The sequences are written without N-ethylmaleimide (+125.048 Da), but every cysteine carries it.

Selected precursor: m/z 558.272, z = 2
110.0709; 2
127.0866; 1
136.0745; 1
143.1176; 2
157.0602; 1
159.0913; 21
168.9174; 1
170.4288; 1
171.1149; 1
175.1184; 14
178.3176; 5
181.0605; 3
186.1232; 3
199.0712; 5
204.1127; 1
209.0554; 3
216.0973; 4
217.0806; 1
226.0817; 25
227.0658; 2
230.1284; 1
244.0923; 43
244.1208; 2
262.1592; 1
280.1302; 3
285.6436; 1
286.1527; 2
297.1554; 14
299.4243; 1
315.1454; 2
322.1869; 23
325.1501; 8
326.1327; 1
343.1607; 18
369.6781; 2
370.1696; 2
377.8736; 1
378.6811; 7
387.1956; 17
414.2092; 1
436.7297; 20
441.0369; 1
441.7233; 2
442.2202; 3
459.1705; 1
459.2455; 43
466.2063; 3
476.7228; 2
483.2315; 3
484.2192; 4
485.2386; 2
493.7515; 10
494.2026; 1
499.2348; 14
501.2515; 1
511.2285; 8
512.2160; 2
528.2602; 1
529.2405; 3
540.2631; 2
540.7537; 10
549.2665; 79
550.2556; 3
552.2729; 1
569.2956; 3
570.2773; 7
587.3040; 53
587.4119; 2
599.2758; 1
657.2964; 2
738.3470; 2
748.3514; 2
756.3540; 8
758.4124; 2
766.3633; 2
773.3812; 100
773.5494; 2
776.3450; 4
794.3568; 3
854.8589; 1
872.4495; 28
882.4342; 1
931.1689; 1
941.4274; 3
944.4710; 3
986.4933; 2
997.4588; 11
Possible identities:
* ENVWQHFR | near certain
PTMs: none
Formula: C51H70N16O13
Calculated monoisotopic mass: 1114.5308 Da
Backbone bonds with an ion: 7 of 7
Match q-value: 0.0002
Measured neutral mass: 1114.529 Da
Order not shown by the fragments: none
What each peak is:
mz,ion
175.1184,y1
322.1869,y2
459.2455,y3
587.3040,y4
773.3812,y5
387.1956,y5^2
872.4495,y6
436.7297,y6^2
986.4933,y7
493.7515,y7^2
244.0923,b2
343.1607,b3
529.2405,b4
657.2964,b5
794.3568,b6
941.4274,b7
442.2202,y3-NH3
569.2956,y4-H2O
570.2773,y4-NH3
285.6436,y4-NH3^2
756.3540,y5-NH3
378.6811,y5-NH3^2
485.2386,y7-NH3^2
226.0817,b2-H2O
227.0658,b2-NH3
325.1501,b3-H2O
326.1327,b3-NH3
511.2285,b4-H2O
512.2160,b4-NH3
776.3450,b6-H2O
216.0973,a2
766.3633,a6
549.2665,p-H2O^2
286.1527,int. VW
315.1454,int. WQ
599.2758,int. WQHF
110.0709,immonium H
159.0913,immonium W

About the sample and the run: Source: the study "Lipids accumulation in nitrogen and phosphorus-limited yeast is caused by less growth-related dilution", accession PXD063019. The study's record names Yarrowia lipolytica and Rhodotorula toruloides. Recorded for this sample: strain: IFO0880; material: cells; method: label-free data-dependent acquisition, Orbitrap Fusion Lumos. The peptides result from digestion with trypsin. The data were collected using HCD fragmentation.